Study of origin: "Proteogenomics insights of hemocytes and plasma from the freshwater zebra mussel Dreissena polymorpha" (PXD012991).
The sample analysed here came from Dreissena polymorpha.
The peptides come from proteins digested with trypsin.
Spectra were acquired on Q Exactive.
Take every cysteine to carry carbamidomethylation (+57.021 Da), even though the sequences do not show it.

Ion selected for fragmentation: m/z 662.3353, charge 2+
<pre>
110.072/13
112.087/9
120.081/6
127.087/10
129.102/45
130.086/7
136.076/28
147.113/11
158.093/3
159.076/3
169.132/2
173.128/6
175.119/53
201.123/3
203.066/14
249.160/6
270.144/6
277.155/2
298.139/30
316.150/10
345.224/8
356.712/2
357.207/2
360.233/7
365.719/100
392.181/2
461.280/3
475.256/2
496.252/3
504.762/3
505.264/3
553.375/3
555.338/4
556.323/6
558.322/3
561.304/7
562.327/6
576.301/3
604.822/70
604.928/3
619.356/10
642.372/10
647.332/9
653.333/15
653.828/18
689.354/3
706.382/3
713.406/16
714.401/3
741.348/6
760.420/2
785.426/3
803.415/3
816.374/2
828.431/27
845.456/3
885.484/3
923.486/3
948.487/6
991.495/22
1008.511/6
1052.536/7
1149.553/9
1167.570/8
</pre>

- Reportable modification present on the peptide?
  None to report.

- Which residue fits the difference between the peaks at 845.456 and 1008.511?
  A gap of 163.055 fits tyrosine (Y), residue mass 163.063.

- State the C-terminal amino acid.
  Arginine, R.

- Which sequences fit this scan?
  DSLYDASQLRR
Est. probability: 99%

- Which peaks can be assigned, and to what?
  365.719 y6^2, 604.822 y10^2, 175.119 y1, 298.139 b3-H2O, 136.076 imm Y, 828.431 y7-NH3, 991.495 y8-NH3, 653.828 precursor-NH3^2, 713.406 y6-NH3, 653.333 precursor-H2O^2, 203.066 b2, 642.372 y5-NH3, 316.150 b3, 112.087 imm R-NH3, 1149.553 b10, 561.304 y9^2, 249.160 internal LY-CO, 173.128 internal SL-CO, 1008.511 y8, 555.338 y4-NH3, 845.456 y7, 201.123 internal SL, 505.264 y8^2 iso1, 158.093 y1-NH3, 504.762 y8^2, 159.076 internal AS, 496.252 y8-NH3^2, 392.181 internal LYD, 277.155 internal LY, 357.207 y6-NH3^2, 356.712 y6-H2O^2

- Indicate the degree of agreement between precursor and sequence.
  The calculated value is m/z 662.3362, and the resulting error is -1.4 ppm.

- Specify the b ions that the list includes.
  b2, b3 and b10.

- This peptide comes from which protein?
  SH3 domain-containing protein (DPMN_194384, A0A9D3XYY4), residues 159 to 169 (shared; other genes: 1).

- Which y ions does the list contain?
  y1, y6, y7, y8, y9 and y10.